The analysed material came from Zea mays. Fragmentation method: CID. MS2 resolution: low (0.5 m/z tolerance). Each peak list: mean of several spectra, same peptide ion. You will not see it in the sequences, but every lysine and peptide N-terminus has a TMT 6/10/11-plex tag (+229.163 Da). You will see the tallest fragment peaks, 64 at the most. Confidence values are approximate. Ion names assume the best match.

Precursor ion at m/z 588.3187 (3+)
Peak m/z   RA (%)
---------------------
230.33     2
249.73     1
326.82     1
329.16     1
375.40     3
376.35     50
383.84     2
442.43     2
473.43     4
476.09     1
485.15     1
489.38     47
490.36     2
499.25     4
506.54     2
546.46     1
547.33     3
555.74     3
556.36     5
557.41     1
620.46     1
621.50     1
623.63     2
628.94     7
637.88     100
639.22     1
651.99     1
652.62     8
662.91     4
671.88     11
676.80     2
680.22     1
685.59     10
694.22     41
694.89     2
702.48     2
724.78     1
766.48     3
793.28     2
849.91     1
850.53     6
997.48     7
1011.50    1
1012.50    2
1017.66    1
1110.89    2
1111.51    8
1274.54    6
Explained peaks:
- y1, 376.35
- y2, 489.38
- y3, 652.62
- y4, 766.48
- b5, 793.28
- b6, 850.53
- b7, 997.48
- b7²⁺, 499.25
- b8, 1111.51
- b8²⁺, 556.36
- b9, 1274.54
- b9²⁺, 637.88
- b10²⁺, 694.22
- b8-H2O²⁺, 547.33
- b9-H2O²⁺, 628.94
- b10-H2O²⁺, 685.59
- y2 iso1, 490.36
Rank 1: IYDGDGFNYIK
Estimated confidence: almost certain, 99%
From protein: 2,3-bisphosphoglycerate-independent phosphoglycerate mutase (P30792)
Position in protein: 110-120